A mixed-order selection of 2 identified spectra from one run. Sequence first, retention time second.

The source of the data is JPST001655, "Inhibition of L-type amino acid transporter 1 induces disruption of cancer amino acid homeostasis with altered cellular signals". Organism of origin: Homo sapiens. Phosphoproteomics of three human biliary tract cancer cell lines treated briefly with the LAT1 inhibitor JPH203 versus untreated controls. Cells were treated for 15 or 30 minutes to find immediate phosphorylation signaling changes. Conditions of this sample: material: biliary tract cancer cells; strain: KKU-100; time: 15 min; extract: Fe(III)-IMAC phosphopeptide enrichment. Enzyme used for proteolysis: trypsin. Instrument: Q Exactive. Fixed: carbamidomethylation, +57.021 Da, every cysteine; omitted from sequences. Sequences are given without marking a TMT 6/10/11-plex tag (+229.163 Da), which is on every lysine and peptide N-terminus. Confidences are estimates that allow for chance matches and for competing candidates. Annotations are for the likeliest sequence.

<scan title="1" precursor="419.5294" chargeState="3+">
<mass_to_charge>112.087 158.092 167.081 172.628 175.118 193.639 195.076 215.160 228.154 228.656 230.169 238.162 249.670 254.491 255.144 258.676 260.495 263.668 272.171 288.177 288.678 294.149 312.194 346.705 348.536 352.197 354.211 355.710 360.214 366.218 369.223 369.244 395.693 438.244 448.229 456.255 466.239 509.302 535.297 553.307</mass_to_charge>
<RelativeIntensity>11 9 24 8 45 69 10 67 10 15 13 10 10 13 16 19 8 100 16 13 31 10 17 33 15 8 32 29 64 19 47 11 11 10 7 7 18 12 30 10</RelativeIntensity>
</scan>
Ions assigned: 175.12: y1 +R; 272.17: y2 +P; 369.22: y3 +P; 193.64: b1 2+ +R; 158.09: y1-NH3; 255.14: y2-NH3; 352.20: y3-NH3; 438.24: y4-H3PO4; 535.30: y5-H3PO4; 263.67: b3-H3PO4 2+; 312.19: b4-H3PO4 2+; 395.69: b5-H3PO4 2+; 112.09: imm(R-NH3); 230.17: intact tag
Assignment: RAS[Phospho]PS[Phospho]PPR
Match confidence: 99%
Alternatives: -
Eluted at 31.3 min

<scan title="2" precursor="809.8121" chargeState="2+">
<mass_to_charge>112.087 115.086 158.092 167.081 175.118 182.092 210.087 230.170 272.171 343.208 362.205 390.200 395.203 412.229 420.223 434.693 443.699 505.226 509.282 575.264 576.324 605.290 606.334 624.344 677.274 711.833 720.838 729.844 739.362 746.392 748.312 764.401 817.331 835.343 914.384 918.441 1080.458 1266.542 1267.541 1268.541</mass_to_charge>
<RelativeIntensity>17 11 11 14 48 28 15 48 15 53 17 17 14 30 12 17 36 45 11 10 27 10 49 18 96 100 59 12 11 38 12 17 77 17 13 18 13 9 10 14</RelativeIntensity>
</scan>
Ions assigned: 175.12: y1 +R; 343.21: y3 +PA; 390.20: b1 +C; 505.23: b2 +D; 677.27: b4 +GD; 748.31: b5 +A; 158.09: y1-NH3; 412.23: y4-H3PO4; 509.28: y5-H3PO4; 606.33: y6-H3PO4; 817.33: b6-H3PO4; 914.38: b7-H3PO4; 362.21: a1; 112.09: imm(R-NH3); 230.17: intact tag
Assignment: CDGDAS[Phospho]PPS[Phospho]PAR
Match confidence: 99%
Alternatives: -
Eluted at 39.1 min